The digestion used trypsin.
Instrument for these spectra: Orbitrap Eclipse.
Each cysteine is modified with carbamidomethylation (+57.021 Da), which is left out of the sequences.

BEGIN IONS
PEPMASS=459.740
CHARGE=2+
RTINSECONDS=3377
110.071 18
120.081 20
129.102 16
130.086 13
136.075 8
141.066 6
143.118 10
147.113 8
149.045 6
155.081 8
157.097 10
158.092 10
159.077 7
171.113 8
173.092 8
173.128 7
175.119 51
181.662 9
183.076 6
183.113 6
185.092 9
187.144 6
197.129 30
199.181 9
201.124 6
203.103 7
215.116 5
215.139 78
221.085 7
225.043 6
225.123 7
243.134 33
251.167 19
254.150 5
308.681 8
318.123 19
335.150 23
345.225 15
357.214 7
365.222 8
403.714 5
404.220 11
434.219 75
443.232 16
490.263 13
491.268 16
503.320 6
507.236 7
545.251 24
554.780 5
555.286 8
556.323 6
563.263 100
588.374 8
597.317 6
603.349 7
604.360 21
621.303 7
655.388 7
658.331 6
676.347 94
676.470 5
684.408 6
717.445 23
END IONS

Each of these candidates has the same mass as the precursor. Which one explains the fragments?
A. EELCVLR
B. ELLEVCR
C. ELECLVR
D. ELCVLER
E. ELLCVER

Select B (ELLEVCR). The matched b and y ions number 1 for A, 6 for B, 3 for C, 3 for D and 4 for E.

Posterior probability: 99%
Identified fragments: y1-NH3 = 158.09; y1 = 175.12; a2 = 215.14; b2-H2O = 225.12; b2 = 243.13; y2-NH3 = 318.12; y2 = 335.15; y3 = 434.22; y4-H2O = 545.25; y4 = 563.26; y5-H2O = 658.33; y5 = 676.35